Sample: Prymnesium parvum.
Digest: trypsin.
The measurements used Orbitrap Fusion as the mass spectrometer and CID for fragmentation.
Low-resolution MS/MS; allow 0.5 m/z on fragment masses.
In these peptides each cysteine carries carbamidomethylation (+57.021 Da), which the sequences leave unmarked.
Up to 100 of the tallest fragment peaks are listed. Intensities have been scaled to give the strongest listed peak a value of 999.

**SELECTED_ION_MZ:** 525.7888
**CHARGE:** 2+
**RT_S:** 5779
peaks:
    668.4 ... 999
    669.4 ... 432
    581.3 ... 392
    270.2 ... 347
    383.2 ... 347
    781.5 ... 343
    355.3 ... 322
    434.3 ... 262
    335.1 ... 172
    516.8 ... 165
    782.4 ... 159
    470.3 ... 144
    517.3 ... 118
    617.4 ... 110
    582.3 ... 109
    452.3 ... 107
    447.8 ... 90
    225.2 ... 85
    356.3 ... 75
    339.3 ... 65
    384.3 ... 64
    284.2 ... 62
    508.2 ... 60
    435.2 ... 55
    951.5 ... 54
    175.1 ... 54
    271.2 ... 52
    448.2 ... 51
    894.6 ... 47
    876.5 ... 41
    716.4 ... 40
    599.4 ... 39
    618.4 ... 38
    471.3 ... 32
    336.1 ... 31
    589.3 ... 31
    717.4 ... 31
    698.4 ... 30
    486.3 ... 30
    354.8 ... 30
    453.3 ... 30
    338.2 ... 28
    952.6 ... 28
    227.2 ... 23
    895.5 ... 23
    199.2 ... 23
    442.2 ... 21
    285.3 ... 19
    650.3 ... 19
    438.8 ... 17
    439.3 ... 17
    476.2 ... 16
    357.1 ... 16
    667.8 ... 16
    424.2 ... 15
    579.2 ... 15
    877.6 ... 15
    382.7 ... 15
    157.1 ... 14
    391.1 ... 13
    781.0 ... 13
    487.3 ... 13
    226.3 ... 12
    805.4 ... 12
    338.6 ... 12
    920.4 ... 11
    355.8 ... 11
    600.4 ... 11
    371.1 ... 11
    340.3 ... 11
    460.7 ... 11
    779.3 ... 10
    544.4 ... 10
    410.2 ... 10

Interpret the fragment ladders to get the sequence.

Neutral precursor mass: 1049.563 Da, from m/z 525.7888 at charge 2+.

y series (read from the C-terminus; start 19.018, water plus a proton):
y1 175.1: +156.1 = R
y2 335.1: +160.0 = C(+57.02)
y3 434.3: +99.2 = V
y4 581.3: +147.0 = F
y5 668.4: +87.1 = S
y6 781.5: +113.1 = L/I
y7 894.6: +113.1 = L/I
y8 951.5: +56.9 = G
From: last y ion; to: whole peptide (MH+); difference: 99.1 = V

With a proton (1.007) as the starting point, the b ladder from the N-terminus reads:
b 270.2: +269.2 = a gap consistent with L/I + R
b 383.2: +113.0 = L/I
b 470.3: +87.1 = S
b 617.4: +147.1 = F
b 716.4: +99.0 = V
Delta (MH+ - H2O - last b): 316.2 = a gap consistent with C(+57.02) + R

With a calculated mass of 1049.569 Da, VGLLSFVCR is the matched peptide. The masses do not tell L from I, so that choice is not read from the ladders.

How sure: very strong
Identified fragments:
175.1 → y1
270.2 → b3
335.1 → y2
355.3 → a4
383.2 → b4
384.3 → b4 isotope
434.3 → y3
435.2 → y3 isotope
447.8 → y7++
452.3 → b5-H2O
453.3 → b5-H2O isotope
470.3 → b5
471.3 → b5 isotope
516.8 → precursor-H2O++
581.3 → y4
582.3 → y4 isotope
599.4 → b6-H2O
600.4 → b6-H2O isotope
617.4 → b6
618.4 → b6 isotope
668.4 → y5
669.4 → y5 isotope
698.4 → b7-H2O
716.4 → b7
781.5 → y6
782.4 → y6 isotope
894.6 → y7
895.5 → y7 isotope
951.5 → y8
952.6 → y8 isotope